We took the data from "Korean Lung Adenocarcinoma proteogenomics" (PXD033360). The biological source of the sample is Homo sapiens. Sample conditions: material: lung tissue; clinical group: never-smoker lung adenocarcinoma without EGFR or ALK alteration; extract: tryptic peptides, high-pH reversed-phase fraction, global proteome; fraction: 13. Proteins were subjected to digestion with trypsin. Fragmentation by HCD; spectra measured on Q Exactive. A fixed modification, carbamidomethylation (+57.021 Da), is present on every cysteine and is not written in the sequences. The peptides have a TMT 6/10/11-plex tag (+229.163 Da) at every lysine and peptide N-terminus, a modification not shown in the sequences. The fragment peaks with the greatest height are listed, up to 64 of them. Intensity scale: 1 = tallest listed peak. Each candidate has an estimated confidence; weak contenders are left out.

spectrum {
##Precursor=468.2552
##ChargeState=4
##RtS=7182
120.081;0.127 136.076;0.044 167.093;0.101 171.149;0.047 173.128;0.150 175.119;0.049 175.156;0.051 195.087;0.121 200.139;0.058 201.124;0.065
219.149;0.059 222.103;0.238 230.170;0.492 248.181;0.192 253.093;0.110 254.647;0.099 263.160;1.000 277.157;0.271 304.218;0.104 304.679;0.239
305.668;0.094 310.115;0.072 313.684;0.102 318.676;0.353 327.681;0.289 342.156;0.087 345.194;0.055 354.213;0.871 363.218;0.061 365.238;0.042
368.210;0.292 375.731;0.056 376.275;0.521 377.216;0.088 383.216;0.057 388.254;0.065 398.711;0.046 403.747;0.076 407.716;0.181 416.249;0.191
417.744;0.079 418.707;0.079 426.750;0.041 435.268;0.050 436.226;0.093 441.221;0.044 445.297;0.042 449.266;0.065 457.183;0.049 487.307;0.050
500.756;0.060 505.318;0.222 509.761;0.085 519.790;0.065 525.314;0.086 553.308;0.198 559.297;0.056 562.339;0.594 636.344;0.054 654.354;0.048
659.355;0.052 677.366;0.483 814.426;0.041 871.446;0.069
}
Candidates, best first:
#1 WHTVVFGHDGEK: secure, 99%
Modifications: only the fixed ones
Molecular formula: C81[13C]8H130N20[15N]2O22
Precursor mass error: -1.2 ppm
Explained intensity: 61%
Cleavages seen: 11 of 11
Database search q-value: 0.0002
Species: Homo sapiens
Annotated peaks: 562.339 y(3); 376.275 y(1); 230.170 tag ion; 677.366 y(4); 318.676 b(3)-H2O++; 368.210 b(4)-H2O++; 327.681 b(3)++; 277.157 b(2)++; 505.318 y(2); 553.308 b(2); 416.249 b(1); 407.716 y(5)++; 173.128 internal TV-CO; 120.081 Imm-F; 195.087 internal GH; 253.093 internal HD; 167.093 internal GH-CO; 436.226 y(6)++; 377.216 b(4)++; 342.156 internal FGH; 525.314 a(2); 509.761 y(7)++; 417.744 b(5)-H2O++; 310.115 internal GHD; 871.446 y(6); 388.254 a(1); 519.790 b(7)-H2O++; 201.124 internal TV; 500.756 y(7)-H2O++; 559.297 y(8)++; 636.344 b(3)-H2O; 659.355 y(10)++; 487.307 y(2)-H2O; 457.183 internal FGHD; 654.354 b(3); 398.711 y(5)-H2O++; 441.221 internal VFGH; 426.750 b(5)++; 814.426 y(5)